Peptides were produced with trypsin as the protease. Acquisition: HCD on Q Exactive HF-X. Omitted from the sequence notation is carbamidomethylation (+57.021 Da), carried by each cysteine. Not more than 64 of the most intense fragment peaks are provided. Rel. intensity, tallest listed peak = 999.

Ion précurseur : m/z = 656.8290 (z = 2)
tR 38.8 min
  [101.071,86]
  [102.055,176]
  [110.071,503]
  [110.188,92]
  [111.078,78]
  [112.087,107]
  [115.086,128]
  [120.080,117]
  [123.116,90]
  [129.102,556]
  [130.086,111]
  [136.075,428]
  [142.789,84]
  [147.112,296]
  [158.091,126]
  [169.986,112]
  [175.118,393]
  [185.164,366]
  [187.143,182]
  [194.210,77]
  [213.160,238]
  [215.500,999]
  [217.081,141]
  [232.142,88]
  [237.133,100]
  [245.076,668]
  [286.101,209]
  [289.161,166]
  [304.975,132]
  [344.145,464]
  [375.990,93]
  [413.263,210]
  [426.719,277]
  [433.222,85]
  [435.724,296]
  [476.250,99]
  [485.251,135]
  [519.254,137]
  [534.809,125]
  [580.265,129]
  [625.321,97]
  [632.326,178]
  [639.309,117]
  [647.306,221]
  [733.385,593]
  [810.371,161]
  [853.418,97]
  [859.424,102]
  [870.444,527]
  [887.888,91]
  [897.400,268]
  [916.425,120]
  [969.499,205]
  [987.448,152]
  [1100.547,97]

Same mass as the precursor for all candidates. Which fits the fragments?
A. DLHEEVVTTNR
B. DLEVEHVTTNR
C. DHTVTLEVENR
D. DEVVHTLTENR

The answer is D, DEVVHTLTENR. The matched b and y ions number 2 for A, 2 for B, 2 for C and 12 for D.

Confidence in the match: 99%
Annotation:
245.08	b2
733.39	y6
870.44	y7
110.07	immonium H
344.15	b3
175.12	y1
435.72	y7++
426.72	y7-H2O++
969.50	y8
632.33	y5
102.06	immonium E
289.16	y2
217.08	a2
519.25	y4
485.25	y8++
580.27	b5
158.09	y1-NH3
112.09	immonium R-NH3
237.13	internal VH
476.25	y8-H2O++
853.42	y7-NH3